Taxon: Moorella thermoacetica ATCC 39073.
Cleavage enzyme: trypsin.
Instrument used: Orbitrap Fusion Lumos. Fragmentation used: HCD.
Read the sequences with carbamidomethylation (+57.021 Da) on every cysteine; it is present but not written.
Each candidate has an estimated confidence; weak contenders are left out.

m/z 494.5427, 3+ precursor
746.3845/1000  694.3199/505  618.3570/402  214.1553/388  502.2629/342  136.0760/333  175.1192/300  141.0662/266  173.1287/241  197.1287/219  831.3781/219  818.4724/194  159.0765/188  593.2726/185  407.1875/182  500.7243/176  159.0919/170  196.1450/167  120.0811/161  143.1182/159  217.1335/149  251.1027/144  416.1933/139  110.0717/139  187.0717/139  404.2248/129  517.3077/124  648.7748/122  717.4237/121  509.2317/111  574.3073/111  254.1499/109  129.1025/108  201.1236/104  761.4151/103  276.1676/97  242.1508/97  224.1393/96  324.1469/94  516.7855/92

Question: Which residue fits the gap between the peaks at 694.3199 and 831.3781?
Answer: The two peaks differ by 137.0582; this matches histidine (H), residue mass 137.0589.

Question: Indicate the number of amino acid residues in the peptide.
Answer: 12 residues in total.

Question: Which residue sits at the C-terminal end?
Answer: Arginine, symbol R.

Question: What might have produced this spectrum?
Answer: ADYDWHTTAMDR [99%]

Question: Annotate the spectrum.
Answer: 694.3199 = y6 | 136.0760 = immonium Y | 175.1192 = y1 | 831.3781 = y7 | 159.0765 = a2 | 593.2726 = y5 | 407.1875 = y7-H2O²⁺ | 500.7243 = y8-NH3²⁺ | 159.0919 = immonium W | 416.1933 = y7²⁺ | 110.0717 = immonium H | 187.0717 = b2 | 509.2317 = y8²⁺
Likely interfering peptide: GITVTLATGR (2+, m/z 494.79): 404.2248 = y4 | 517.3077 = y5 | 618.3570 = y6 | 717.4237 = y7 | 818.4724 = y8